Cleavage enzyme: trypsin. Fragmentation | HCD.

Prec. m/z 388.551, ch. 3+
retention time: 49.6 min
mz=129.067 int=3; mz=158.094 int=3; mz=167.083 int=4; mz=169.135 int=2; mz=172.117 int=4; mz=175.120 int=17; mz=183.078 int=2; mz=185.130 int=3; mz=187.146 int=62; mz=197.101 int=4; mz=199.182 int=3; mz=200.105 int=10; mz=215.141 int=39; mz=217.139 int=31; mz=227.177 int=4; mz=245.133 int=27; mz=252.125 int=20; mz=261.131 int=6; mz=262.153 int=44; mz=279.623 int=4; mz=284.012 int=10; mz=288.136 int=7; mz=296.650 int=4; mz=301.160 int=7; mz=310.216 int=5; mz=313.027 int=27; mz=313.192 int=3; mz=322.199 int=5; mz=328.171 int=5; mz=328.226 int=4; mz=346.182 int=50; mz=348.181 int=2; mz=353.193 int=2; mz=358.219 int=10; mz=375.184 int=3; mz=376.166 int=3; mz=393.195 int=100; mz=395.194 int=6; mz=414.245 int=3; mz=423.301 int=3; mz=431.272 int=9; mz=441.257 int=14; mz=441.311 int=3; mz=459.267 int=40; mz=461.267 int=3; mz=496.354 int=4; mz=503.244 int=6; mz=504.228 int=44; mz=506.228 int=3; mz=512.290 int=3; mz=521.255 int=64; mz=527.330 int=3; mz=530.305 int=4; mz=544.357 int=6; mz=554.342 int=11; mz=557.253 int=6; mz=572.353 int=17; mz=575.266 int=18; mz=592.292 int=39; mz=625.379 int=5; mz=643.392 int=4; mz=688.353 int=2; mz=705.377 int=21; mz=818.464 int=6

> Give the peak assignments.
{"175.12": "y1", "262.15": "y2", "393.20": "y3", "197.10": "y3 2+", "521.26": "y4", "261.13": "y4 2+", "592.29": "y5", "296.65": "y5 2+", "705.38": "y6", "353.19": "y6 2+", "818.46": "y7", "215.14": "b2", "346.18": "b3", "459.27": "b4", "572.35": "b5", "643.39": "b6", "158.09": "y1-NH3", "375.18": "y3-H2O", "376.17": "y3-NH3", "503.24": "y4-H2O", "504.23": "y4-NH3", "252.13": "y4-H2O 2+", "575.27": "y5-NH3", "288.14": "y5-NH3 2+", "688.35": "y6-NH3", "328.17": "b3-H2O", "441.26": "b4-H2O", "554.34": "b5-H2O", "625.38": "b6-H2O", "187.15": "a2", "431.27": "a4", "544.36": "a5", "185.13": "internal LA", "199.18": "internal LL-CO", "200.11": "internal AQ", "217.14": "internal LM-CO", "227.18": "internal LL", "245.13": "internal LM", "313.19": "internal LAQ", "358.22": "internal LML"}

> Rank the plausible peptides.
TLMLLAQMSR (secure, 99%)